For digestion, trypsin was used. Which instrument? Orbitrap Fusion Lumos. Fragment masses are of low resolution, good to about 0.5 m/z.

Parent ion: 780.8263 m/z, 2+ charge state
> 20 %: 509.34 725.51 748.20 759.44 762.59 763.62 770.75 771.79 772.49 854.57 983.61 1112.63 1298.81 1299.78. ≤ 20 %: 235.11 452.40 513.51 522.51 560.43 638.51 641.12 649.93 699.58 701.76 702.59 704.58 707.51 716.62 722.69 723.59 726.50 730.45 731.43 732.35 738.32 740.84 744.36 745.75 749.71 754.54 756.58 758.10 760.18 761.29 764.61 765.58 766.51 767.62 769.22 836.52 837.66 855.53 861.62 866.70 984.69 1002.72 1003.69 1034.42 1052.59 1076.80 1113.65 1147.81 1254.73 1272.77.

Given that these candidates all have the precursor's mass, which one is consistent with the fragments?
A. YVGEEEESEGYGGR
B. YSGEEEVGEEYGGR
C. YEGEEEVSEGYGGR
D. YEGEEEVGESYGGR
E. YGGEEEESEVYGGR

A; YVGEEEESEGYGGR.

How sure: 0.99
Ions assigned: 452.40 [y4] | 509.34 [y5] | 638.51 [y6] | 725.51 [y7] | 854.57 [y8] | 983.61 [y9] | 1112.63 [y10] | 1298.81 [y12] | 649.93 [y12++] | 699.58 [y13++] | 707.51 [b6] | 836.52 [b7] | 1052.59 [b9] | 1272.77 [b11] | 560.43 [b5-H2O] | 1254.73 [b11-H2O] | 771.79 [prec-H2O++] | 726.50 [y7 13C] | 855.53 [y8 13C] | 984.69 [y9 13C] | 1113.65 [y10 13C] | 1299.78 [y12 13C]